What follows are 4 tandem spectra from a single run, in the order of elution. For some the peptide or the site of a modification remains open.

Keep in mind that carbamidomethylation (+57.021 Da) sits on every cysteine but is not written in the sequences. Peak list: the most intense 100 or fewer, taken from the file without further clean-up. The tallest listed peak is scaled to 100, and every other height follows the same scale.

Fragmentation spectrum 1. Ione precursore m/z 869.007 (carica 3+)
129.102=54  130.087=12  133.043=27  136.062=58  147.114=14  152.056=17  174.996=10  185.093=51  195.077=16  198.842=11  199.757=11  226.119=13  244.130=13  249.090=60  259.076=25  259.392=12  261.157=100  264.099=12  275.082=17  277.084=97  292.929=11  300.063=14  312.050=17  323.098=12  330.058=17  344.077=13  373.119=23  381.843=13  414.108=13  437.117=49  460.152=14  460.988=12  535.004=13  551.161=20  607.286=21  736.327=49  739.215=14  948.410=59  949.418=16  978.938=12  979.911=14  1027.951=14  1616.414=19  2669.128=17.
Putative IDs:
  M(ox)ECNPSQVNGSRNS(ph)PDECSVNK 0.70
  M(ox)ECNPSQVNGS(ph)RNSPDECSVNK 0.15
  none of these 0.15
Identified fragments for the first candidate:
mz,ion
129.102,y1-H2O
130.087,y1-NH3
133.043,imm C(cam)
147.114,y1
185.093,internal PS
244.130,y2-NH3
249.090,a2
259.076,b2-H2O
261.157,y2
275.082,internal CN
277.084,b2
373.119,b3-CH4SO
437.117,b3
551.161,b4
607.286,y5
736.327,y6
948.410,y8
949.418,y8 13C
978.938,y18-H3PO4 2+
1027.951,y18 2+

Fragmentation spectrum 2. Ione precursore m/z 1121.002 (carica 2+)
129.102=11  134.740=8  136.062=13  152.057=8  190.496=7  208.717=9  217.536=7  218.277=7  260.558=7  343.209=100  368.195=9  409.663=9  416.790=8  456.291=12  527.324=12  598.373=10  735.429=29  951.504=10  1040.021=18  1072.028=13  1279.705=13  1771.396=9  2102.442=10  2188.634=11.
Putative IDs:
  KQEFM(ox)S(ph)DTNLSEHAAIPAR 0.60
  KQEFM(ox)SDT(ph)NLSEHAAIPAR 0.25
  none of these 0.15
Identified fragments for the first candidate:
mz,ion
343.209,y3
368.195,b3-H2O
456.291,y4
527.324,y5
598.373,y6
735.429,y7
951.504,y9
1072.028,prec-H3PO4 2+

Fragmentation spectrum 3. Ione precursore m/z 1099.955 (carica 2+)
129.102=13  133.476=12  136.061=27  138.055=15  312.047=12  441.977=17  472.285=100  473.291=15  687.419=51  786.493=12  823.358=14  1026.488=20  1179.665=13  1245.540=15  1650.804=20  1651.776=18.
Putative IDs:
  FNGS(ph)SEDAS(ph)QETVSKPSLR 0.20
  FNGSS(ph)EDAS(ph)QETVSKPSLR 0.15
  FNGS(ph)S(ph)EDASQETVSKPSLR 0.15
  none of these 0.50
Identified fragments for the first candidate:
mz,ion
472.285,y4
473.291,y4 13C
687.419,y6
786.493,y7

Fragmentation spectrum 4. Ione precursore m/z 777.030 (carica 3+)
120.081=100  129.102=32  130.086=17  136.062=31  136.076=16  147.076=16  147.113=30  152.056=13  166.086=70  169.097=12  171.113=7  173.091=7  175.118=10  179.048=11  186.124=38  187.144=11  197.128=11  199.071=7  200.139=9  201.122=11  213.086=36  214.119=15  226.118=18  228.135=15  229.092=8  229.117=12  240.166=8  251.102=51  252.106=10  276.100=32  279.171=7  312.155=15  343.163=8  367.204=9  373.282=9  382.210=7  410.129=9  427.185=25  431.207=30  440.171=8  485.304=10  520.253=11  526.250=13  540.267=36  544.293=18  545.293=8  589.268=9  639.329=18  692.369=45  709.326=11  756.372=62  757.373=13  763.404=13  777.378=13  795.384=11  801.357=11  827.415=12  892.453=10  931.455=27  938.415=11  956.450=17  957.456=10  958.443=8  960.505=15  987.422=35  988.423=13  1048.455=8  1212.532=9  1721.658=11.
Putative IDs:
  VPDVDISS(ph)PGINVEAPDIHM(ox)K 0.75
  VPDVDIS(ph)SPGINVEAPDIHM(ox)K 0.20
Identified fragments for the first candidate:
mz,ion
129.102,y1-H2O
130.086,y1-NH3
147.113,y1
197.128,b2
312.155,b3
343.163,internal NVE
382.210,internal PGIN
427.185,internal PDVD
431.207,y3
526.250,b5
540.267,internal PDVDI
544.293,y4
545.293,y4 13C
639.329,b6
692.369,y6-CH4SO
756.372,y6
757.373,y6 13C
763.404,y7-CH4SO
795.384,b8-H3PO4
827.415,y7
892.453,y8-CH4SO
956.450,y8
957.456,y8 13C

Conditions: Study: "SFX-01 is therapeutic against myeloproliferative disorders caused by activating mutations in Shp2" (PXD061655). This one is from Mus musculus. The study tests whether the sulforaphane complex SFX-01 inhibits hyperactive Shp2 in a Ptpn11 D61G mouse model of Noonan syndrome. For phosphoproteomics, CD11b+ myeloid bone marrow cells from wild-type or Ptpn11 D61G heterozygous mice were treated with PBS or 10 µM SFX-01 for 2 h, and their phosphopeptides were profiled. Sample details: material: CD11b+ myeloid bone marrow cells; genotype: Ptpn11 D61G heterozygous; time: 2 h; medium: serum-free medium; extract: TiO2-enriched phosphopeptides. Protease for the digest: trypsin. Source instrument: Q Exactive.